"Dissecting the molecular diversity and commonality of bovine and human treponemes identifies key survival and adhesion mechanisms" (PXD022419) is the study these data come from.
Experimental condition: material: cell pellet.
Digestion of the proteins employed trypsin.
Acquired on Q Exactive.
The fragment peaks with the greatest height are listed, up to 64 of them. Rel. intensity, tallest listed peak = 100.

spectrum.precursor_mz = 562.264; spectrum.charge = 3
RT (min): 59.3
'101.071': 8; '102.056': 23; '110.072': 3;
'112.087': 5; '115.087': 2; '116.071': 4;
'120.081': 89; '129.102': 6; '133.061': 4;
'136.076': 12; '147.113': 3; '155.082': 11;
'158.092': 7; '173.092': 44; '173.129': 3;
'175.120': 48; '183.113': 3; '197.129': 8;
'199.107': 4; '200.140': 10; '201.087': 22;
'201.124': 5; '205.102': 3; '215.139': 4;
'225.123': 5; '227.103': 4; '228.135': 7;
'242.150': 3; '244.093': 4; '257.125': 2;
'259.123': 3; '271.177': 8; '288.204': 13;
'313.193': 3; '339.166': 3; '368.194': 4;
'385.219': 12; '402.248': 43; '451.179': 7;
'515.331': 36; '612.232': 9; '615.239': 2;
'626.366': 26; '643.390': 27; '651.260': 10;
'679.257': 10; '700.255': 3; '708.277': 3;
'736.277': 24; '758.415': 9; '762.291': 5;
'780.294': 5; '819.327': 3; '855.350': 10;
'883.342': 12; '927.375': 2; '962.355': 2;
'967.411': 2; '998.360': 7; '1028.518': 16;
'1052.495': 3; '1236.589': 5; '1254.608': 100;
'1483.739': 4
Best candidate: AEIDPETFDQLNIR plus an aluminium ion in place of three protons (+23.958 Da), site not determined [probable]
Interpreted peaks:
y1 +R	175.12
y2 +I	288.20
y3 +N	402.25
y4 +L	515.33
y5 +Q	643.39
y6 +D	758.42
b2 +AE	201.09
b6	679.26
b7 +T	780.29
b8 +F	927.38
y1-NH3	158.09
y2-NH3	271.18
y3-NH3	385.22
y5-NH3	626.37
b7-H2O	762.29
a2	173.09
a6	651.26
PE-CO internal	199.11
LN-CO internal	200.14
PE internal	227.10
LN internal	228.14
QL internal	242.15
DQ internal	244.09
imm(Q)	101.07
imm(E)	102.06
imm(R-NH3)	112.09
imm(F)	120.08